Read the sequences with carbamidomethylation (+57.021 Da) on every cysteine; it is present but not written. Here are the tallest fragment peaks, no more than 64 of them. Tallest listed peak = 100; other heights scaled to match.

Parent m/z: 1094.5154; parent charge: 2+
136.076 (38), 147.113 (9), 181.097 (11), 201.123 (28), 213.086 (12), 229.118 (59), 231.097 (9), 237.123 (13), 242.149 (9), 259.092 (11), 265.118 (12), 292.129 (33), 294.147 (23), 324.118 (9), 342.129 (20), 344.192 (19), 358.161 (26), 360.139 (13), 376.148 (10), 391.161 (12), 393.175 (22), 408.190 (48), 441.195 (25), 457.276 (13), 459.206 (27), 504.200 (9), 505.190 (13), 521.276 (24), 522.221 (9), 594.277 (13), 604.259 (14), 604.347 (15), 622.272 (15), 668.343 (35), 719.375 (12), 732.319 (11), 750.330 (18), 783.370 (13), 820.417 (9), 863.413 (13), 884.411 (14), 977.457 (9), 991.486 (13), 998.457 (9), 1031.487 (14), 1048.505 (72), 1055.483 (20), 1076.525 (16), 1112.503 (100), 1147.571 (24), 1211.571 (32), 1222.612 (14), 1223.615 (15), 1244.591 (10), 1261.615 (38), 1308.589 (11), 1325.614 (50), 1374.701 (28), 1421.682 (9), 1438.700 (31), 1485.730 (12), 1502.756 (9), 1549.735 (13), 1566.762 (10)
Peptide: VEETYQLNVGGNTDFLNM(ox)K
P(correct): 99%
Not ruled out: -
Backbone bonds with an ion: 17 of 18 | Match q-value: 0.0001 | Neutral mass: 2187.016 Da
Peak identities:
1112.503  y10
1048.505  y10-CH4SO
229.118  b2
1325.614  y12
408.190  y3
1261.615  y12-CH4SO
136.076  imm. Y
668.343  y5
292.129  YQ internal
1211.571  y11
1438.700  y13
1374.701  y13-CH4SO
201.123  a2
459.206  b4
358.161  b3
441.195  b4-H2O
521.276  y4
1147.571  y11-CH4SO
294.147  y2
393.175  TYQ internal
342.129  EET-H2O internal
1055.483  y9
344.192  y3-CH4SO
750.330  b6
1076.525  b9
622.272  b5
604.347  y5-CH4SO
884.411  y7
604.259  b5-H2O
783.370  y6
863.413  b7
1549.735  y14-NH3
457.276  y4-CH4SO
360.139  EET internal
991.486  y9-CH4SO
594.277  a5
237.123  TY-CO internal
391.161  y3-NH3
719.375  y6-CH4SO
213.086  ET-H2O internal
265.118  TY internal
732.319  b6-H2O
1308.589  y12-NH3
259.092  EE internal
1566.762  y14
820.417  y7-CH4SO
1502.756  y14-CH4SO
998.457  y8
522.221  ETYQ internal
977.457  b8
231.097  ET internal
242.149  QL internal
147.113  y1
1421.682  y13-NH3

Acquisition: Recorded for this sample: organism: Metallosphaera javensis; material: whole cells; treatment: none (host monoculture). Digestion of the proteins employed trypsin. Fragmentation: HCD; instrument: Orbitrap Exploris 480.